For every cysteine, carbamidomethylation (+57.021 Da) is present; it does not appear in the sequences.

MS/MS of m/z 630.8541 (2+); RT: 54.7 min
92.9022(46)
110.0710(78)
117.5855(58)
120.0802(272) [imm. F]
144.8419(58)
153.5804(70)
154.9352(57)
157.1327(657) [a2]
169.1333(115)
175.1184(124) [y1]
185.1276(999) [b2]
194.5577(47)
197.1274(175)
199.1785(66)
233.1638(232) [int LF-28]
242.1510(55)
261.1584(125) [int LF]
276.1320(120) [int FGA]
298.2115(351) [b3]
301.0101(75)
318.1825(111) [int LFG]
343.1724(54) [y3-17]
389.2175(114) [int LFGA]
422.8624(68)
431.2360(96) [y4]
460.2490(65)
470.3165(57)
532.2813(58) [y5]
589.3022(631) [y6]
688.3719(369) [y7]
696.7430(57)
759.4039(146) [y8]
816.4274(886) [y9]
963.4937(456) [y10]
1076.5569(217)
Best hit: AILFGAVGTAGQR
Confidence in the match: confident, 99%
Alternatives: none
Chemical formula: C56H93N17O16 | Calculated monoisotopic mass: 1259.6986 Da | Error: -3.9 ppm | Backbone bonds with an ion: 9 of 12 | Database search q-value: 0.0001 | Taxon: Nitrospira moscoviensis | Precursor neutral mass: 1259.694 Da

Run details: The sample derives from Nitrospira moscoviensis. Sample details: run type: fraction series; strain: M-1; genome: NZ_CP011801.1; material: cells; medium: NOB mineral salts medium with nitrite; setting: membrane bioreactor, steady state; extract: soluble protein fraction, high pH reversed-phase fractionated; fraction: high pH fraction 7. For digestion, trypsin was used. The instrument used was Q Exactive.